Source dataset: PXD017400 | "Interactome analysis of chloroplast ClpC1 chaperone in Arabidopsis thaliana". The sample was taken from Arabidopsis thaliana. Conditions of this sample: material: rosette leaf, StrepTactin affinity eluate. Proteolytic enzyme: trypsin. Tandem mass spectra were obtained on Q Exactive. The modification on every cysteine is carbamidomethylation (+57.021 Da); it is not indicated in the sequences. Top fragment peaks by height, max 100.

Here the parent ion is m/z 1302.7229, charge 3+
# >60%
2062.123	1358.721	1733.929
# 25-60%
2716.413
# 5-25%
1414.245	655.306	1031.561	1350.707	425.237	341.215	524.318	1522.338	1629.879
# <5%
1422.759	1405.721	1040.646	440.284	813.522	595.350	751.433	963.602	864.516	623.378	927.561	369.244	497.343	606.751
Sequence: VGLVAPIDVVVQPGNTGLDPSQTSFFQVLNIPTKINK
Probability: 0.90
Chemical formula: C178H289N45O53
Backbone bonds with an ion: 10 of 36
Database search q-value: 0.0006
Measured neutral mass: 3905.147 Da
Stretches of unproven order: V1-V4, P6-V9, P13-D19, P20-V28, I31-K37
Peak annotations: [(813.522, "y7"), (927.561, "y8 +N"), (1040.646, "y9 +L"), (2062.123, "y18"), (1031.561, "y18²⁺"), (2716.413, "y25"), (1358.721, "y25²⁺"), (1422.759, "y26²⁺ +Q"), (1733.929, "y32²⁺"), (369.244, "b4"), (440.284, "b5 +A"), (864.516, "b9"), (963.602, "b10 +V"), (1414.245, "y26-NH3²⁺"), (341.215, "int. QVL"), (425.237, "int. PIDV"), (623.378, "int. PIDVVV")]